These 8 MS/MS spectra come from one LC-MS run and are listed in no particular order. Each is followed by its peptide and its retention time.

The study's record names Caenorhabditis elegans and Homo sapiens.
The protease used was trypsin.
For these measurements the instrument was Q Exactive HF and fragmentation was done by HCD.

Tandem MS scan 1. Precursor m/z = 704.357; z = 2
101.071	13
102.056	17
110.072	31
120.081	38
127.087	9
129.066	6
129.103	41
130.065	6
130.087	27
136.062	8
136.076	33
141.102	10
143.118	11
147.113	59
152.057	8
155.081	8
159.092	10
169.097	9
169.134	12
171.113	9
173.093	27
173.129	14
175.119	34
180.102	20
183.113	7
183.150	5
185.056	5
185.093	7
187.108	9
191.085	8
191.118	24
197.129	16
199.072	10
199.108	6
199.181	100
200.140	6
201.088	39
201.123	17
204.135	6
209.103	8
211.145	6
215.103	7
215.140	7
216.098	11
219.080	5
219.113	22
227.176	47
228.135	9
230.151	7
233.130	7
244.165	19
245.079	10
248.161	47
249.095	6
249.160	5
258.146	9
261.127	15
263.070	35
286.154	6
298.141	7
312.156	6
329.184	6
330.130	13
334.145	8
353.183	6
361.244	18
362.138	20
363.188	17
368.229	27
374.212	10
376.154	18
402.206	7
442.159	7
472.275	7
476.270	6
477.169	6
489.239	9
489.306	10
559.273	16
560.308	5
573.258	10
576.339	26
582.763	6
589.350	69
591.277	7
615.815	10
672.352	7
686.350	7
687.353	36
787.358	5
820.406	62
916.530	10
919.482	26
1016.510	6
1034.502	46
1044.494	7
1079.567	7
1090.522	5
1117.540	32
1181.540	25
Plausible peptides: {"LLM(+15.99)DVDESQLTK": "99%"}
Peak annotations:
101.071  immonium Q
102.056  immonium E
129.103  y1-18
130.087  y1-17
147.113  y1
199.181  a2
227.176  b2
230.151  y2-18
248.161  y2
329.184  int SQL
330.130  int DVD
361.244  y3
362.138  int M(+15.99)DV
374.212  b3
376.154  int LM(+15.99)D
472.275  y4-17
477.169  int M(+15.99)DVD
489.239  b4
489.306  y4
559.273  y10-64^2
576.339  y5
582.763  y10-17^2
591.277  y10^2
820.406  y7
919.482  y8
1034.502  y9
1117.540  y10-64
1181.540  y10
Retention time: 81.5 min

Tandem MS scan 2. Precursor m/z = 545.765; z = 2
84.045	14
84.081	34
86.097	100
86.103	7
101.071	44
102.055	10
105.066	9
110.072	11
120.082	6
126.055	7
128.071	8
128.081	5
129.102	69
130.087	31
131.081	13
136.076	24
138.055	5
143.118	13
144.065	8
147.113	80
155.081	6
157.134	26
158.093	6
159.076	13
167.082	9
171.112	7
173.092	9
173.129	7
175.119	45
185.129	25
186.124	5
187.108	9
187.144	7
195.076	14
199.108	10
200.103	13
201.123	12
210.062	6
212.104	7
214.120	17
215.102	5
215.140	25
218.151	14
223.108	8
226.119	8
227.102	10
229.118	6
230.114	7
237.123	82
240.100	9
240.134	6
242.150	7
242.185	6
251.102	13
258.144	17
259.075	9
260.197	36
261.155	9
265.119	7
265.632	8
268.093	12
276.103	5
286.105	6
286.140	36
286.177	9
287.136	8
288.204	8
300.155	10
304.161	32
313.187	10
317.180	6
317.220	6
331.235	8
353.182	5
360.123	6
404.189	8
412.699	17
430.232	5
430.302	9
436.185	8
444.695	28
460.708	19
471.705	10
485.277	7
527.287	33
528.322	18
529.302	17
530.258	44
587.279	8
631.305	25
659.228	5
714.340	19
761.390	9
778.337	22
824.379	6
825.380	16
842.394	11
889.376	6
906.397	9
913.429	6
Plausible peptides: {"LAQM(+15.99)TPEER": "99%"}
Peak annotations:
84.045  immonium E-18
86.097  immonium L/I
101.071  immonium Q
102.055  immonium E
157.134  a2
158.093  y1-17
175.119  y1
185.129  b2
265.632  y4^2
287.136  y2-17
304.161  y2
313.187  b3
444.695  y7-18^2
530.258  y4
631.305  y5
714.340  y6-64
778.337  y6
889.376  y7-17
906.397  y7
Retention time: 21.6 min

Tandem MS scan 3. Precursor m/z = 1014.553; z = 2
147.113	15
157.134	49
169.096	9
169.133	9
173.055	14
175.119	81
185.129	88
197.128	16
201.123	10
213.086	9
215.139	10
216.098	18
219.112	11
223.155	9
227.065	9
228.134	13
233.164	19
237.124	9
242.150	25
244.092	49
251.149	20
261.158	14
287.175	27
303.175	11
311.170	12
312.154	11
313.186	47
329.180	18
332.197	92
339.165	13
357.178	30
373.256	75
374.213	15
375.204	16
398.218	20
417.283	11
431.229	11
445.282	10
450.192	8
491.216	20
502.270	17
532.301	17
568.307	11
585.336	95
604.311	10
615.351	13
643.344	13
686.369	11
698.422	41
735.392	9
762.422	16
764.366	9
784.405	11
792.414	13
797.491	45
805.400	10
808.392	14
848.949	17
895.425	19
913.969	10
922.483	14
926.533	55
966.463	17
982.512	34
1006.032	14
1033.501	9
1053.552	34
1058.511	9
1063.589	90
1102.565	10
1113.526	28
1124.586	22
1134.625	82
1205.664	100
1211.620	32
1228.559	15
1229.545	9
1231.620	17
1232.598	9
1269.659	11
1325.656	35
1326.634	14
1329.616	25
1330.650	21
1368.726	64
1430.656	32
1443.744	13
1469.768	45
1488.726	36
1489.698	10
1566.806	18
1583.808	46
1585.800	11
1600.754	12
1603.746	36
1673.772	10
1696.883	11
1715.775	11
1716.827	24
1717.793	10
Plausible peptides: {"LAFLNTYAAHEVLPDVVR": "99%"}
Peak annotations:
157.134  a2
175.119  y1
185.129  b2
213.086  int PD
216.098  int NT
219.112  int AF
228.134  int LN
233.164  int FL-28
261.158  int FL
311.170  int LNT-18
312.154  int PDV
329.180  int LNT
332.197  b3
373.256  y3
375.204  int FLN
417.283  a4
445.282  b4
532.301  y9^2
568.307  y5-17
585.336  y5
643.344  b6-17
698.422  y6
735.392  y13^2
792.414  y14^2
797.491  y7
848.949  y15^2
913.969  y16-17^2
922.483  y16^2
926.533  y8
1006.032  parent-17^2
1063.589  y9
1102.565  b10
1134.625  y10
1205.664  y11
1231.620  b11
1368.726  y12
1469.768  y13
1566.806  y14-17
1583.808  y14
1696.883  y15
Probable second peptide in the scan: ALQDGLTTDFASGFISNDR [z=2] - b3 313.186, y7 808.392, y8 895.425, y9 966.463, y10 1113.526, y11 1228.559, y12 1329.616, y13 1430.656, y15 1600.754
Retention time: 141.1 min

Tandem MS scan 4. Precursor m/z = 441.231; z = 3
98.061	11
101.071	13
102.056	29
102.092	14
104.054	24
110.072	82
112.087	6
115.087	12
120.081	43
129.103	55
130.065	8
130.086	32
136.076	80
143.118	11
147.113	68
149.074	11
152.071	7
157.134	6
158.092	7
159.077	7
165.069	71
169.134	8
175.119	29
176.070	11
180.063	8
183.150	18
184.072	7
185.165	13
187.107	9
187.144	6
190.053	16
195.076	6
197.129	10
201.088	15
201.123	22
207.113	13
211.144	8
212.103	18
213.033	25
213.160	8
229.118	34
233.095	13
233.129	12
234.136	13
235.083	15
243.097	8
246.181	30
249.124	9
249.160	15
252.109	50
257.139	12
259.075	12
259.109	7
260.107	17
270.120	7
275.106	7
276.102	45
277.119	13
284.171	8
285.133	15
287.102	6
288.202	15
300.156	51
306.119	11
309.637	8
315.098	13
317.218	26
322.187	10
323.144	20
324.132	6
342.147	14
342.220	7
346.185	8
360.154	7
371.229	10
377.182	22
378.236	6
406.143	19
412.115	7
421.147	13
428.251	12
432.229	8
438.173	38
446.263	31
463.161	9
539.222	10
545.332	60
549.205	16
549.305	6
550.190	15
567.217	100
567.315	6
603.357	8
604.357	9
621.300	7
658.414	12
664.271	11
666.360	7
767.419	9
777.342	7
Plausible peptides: {"NHADEPIVEAVK": "99%"}
Peak annotations:
102.056  immonium E
110.072  immonium H
129.103  y1-18
130.086  y1-17
147.113  y1
235.083  b2-17
246.181  y2
252.109  b2
275.106  b5-18^2
300.156  int VEA
306.119  b3-17
317.218  y3
323.144  b3
324.132  int HAD
378.236  y7^2
421.147  b4-17
428.251  y4-18
438.173  b4
446.263  y4
539.222  a5
545.332  y5
549.205  b5-18
550.190  b5-17
567.217  b5
658.414  y6
664.271  b6
Retention time: 51.2 min

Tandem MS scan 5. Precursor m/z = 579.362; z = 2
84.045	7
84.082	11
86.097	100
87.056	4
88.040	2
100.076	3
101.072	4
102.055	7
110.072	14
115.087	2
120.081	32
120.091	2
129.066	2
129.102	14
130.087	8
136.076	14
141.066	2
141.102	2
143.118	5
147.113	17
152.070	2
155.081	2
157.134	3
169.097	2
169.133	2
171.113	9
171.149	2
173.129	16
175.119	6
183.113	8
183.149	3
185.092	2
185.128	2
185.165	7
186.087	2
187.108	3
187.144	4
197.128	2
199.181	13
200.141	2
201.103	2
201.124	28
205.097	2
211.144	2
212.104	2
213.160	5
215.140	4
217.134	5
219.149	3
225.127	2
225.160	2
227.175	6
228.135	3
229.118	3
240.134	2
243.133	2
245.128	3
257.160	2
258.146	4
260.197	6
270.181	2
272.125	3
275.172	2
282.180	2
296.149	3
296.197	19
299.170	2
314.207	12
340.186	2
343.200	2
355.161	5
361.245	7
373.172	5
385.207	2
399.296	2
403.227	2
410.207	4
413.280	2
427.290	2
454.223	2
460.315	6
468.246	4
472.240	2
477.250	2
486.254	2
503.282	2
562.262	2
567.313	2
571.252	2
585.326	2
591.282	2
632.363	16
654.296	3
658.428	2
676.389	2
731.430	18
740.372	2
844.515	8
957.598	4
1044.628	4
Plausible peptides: {"ISLLVGDVTIK": "99%"}
Peak annotations:
84.082  immonium K-17
86.097  immonium L/I
88.040  immonium D
129.102  y1-18
130.087  y1-17
147.113  y1
173.129  a2
183.113  b2-18
185.165  int LV-28
187.144  int TI-28
197.128  int TI-18
199.181  int LL-28
201.124  b2
213.160  int LV
215.140  int TI
227.175  int LL
260.197  y2
270.181  int LVG
272.125  int VGD
296.197  b3-18
314.207  b3
361.245  y3
373.172  int GDVT
385.207  int LVGD
399.296  a4
413.280  int SLLV
427.290  b4
460.315  y4
632.363  y6
731.430  y7
844.515  y8
957.598  y9
1044.628  y10
Retention time: 136.1 min

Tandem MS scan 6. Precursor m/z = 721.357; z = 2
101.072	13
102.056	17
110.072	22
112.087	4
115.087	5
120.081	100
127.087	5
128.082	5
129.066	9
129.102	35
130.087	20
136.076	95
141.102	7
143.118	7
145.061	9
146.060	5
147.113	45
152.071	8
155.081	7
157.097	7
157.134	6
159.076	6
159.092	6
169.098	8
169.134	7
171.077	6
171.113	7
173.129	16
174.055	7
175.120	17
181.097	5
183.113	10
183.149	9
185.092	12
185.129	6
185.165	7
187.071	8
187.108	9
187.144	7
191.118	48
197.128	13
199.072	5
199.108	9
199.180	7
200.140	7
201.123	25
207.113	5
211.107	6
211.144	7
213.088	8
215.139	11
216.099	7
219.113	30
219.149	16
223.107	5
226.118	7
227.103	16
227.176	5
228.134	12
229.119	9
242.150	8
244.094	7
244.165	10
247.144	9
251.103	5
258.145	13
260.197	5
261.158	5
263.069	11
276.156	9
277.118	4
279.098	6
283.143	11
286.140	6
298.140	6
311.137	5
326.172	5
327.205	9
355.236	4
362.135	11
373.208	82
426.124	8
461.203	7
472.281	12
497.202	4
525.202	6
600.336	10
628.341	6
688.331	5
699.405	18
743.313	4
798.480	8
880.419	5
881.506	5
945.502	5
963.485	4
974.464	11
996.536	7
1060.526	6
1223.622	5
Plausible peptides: {"AFYDM(+15.99)VVQVPEK": "99%"}
Peak annotations:
101.072  immonium Q
102.056  immonium E
120.081  immonium F
129.102  y1-18
130.087  y1-17
136.076  immonium Y
147.113  y1
169.134  int VP-28
191.118  a2
197.128  int VP
199.108  int PE-28
200.140  int VQ-28
219.113  b2
227.103  int PE
228.134  int VQ
251.103  int YD-28
258.145  y2-18
263.069  int DM(+15.99)
276.156  y2
279.098  int YD
283.143  int FY-28
311.137  int FY
326.172  int VPE
327.205  int VVQ
373.208  y3
472.281  y4
497.202  b4
525.202  int YDM(+15.99)V
600.336  y5
699.405  y6
743.313  b6
798.480  y7
881.506  y8-64
945.502  y8
996.536  y9-64
1060.526  y9
1223.622  y10
Retention time: 126.1 min

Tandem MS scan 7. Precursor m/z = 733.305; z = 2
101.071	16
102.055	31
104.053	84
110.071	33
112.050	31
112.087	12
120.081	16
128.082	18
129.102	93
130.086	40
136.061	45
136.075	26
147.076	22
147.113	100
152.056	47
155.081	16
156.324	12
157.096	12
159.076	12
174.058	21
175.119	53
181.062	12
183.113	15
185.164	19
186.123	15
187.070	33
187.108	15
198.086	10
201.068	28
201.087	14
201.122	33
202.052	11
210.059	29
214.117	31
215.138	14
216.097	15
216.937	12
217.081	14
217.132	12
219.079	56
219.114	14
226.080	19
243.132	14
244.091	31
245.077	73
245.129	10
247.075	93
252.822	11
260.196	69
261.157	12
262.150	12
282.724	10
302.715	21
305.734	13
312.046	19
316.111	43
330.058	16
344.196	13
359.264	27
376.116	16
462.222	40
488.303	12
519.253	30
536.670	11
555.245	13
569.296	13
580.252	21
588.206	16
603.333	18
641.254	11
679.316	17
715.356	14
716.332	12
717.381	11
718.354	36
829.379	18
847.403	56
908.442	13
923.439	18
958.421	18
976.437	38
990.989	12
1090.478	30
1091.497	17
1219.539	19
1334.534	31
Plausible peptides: {"MDENEEDDEVIK": "99%"}
Peak annotations:
102.055  immonium E
104.053  immonium M
129.102  y1-18
130.086  y1-17
147.113  y1
219.079  a2
247.075  b2
260.196  y2
359.264  y3
376.116  b3
488.303  y4
603.333  y5
718.354  y6
829.379  y7-18
847.403  y7
958.421  y8-18
976.437  y8
1090.478  y9
1219.539  y10
1334.534  y11
Retention time: 50.8 min

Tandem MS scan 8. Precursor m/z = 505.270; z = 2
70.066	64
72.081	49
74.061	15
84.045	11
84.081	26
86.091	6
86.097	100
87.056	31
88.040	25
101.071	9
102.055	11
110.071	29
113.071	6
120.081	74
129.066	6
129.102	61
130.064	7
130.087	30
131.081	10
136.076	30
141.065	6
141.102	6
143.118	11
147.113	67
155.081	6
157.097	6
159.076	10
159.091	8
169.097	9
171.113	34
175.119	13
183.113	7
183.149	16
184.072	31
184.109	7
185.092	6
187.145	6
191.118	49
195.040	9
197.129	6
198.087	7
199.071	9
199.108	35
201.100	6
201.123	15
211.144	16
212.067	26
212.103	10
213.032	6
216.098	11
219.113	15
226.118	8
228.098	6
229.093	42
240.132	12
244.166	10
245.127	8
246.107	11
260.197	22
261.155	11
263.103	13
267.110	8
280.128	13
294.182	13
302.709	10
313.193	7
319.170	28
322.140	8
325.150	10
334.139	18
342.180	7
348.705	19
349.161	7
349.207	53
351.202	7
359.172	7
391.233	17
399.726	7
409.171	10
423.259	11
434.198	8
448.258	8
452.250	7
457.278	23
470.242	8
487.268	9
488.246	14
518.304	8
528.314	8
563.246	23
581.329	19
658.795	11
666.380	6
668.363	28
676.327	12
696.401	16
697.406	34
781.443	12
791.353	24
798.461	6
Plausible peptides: {"NNLSSAYLK": "99%"}
Peak annotations:
84.081  immonium K-17
86.097  immonium L/I
87.056  a1
129.102  y1-18
130.087  y1-17
136.076  immonium Y
147.113  y1
201.100  a2
212.067  b2-17
228.098  int SSA-18
229.093  b2
246.107  int SSA
260.197  y2
322.140  int SAY
325.150  b3-17
342.180  b3
409.171  int SSAY
423.259  y3
581.329  y5
668.363  y6
781.443  y7
Retention time: 54.7 min